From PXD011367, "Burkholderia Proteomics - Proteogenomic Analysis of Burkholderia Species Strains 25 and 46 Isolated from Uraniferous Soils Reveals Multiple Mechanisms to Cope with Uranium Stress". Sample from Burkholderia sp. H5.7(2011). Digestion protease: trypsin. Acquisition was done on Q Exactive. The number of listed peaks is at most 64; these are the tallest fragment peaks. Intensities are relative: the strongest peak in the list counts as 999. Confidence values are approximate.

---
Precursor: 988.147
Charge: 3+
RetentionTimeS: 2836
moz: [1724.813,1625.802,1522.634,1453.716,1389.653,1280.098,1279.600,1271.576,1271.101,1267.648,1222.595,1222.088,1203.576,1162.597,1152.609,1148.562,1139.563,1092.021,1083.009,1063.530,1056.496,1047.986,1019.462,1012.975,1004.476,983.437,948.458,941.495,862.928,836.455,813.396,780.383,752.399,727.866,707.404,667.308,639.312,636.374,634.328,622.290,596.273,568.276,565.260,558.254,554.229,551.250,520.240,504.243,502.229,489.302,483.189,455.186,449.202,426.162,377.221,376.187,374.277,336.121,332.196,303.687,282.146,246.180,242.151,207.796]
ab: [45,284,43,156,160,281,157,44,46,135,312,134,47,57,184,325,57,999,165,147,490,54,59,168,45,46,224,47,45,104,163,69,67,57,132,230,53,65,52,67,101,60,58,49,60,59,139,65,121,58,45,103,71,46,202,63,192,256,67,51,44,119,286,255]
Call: ALGYDFIASEGNVGDWDSTKEAFDKVK
Certainty: near certain
Modifications: none; Matched intensity: 79%; Bonds covered: 20 of 26; Neutral mass: 2961.419 Da
Peak annotations: 1092.021 = y20(2+); 1056.496 = y19(2+); 1148.562 = y21(2+); 1222.595 = y22(2+) iso1; 242.151 = b3; 1625.802 = y14; 1280.098 = y23(2+) iso1; 336.121 = int(GYD); 667.308 = b6; 948.458 = y17(2+); 374.277 = y3; 1152.609 = y10; 1012.975 = y18(2+); 1083.009 = y20-H2O(2+); 813.396 = y14(2+); 1389.653 = y25(2+); 1279.600 = y23(2+); 1453.716 = y12; 520.240 = b5; 1267.648 = y11; 1222.088 = y22(2+); 707.404 = y6; 502.229 = b5-H2O; 246.180 = y2; 836.455 = y7; 449.202 = int(LGYD); 780.383 = b7; 332.196 = int(FIA); 752.399 = a7; 636.374 = y5; 376.187 = int(DFI); 489.302 = y4; 1139.563 = y21-H2O(2+); 1047.986 = y19-NH3(2+); 639.312 = a6; 634.328 = y11(2+); 1271.101 = y23-NH3(2+); 1004.476 = y18-NH3(2+); 862.928 = y15(2+); 483.189 = int(GYDF)